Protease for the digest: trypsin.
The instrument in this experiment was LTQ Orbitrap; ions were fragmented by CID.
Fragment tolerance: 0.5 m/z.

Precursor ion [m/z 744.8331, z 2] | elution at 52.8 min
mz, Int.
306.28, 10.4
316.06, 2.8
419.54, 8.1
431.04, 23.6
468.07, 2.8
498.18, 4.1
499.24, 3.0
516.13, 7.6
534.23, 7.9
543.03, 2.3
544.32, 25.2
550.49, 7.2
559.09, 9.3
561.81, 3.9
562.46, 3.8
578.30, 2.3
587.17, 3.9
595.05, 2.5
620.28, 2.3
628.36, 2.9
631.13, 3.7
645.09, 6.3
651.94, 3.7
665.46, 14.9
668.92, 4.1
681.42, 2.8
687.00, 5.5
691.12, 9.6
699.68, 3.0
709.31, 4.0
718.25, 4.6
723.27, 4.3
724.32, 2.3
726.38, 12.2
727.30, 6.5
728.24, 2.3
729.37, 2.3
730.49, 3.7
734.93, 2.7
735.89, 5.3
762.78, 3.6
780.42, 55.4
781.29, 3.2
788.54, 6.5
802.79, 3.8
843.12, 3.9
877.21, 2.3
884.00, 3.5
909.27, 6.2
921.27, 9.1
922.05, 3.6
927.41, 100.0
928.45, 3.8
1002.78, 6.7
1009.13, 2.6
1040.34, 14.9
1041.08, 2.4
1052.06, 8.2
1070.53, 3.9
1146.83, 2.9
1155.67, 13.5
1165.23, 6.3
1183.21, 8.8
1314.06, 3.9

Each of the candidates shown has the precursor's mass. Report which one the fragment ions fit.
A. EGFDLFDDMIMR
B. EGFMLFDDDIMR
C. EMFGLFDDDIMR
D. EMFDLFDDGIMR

Which one? A, EGFDLFDDMIMR. How many b and y ions match? 15 for A, 9 for B, 7 for C and 5 for D.

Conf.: 0.99
What each peak is:
y2 or a3 306.28
y3 419.54
b4-H2O 431.04
b5-H2O 544.32
y4 550.49
b5 562.46
y10++ 651.94
y5 665.46
a6 681.42
b6 709.31
y6 780.42
y6 isotope 781.29
y7 927.41
y7 isotope 928.45
y8 1040.34
b9 1070.53
y9 1155.67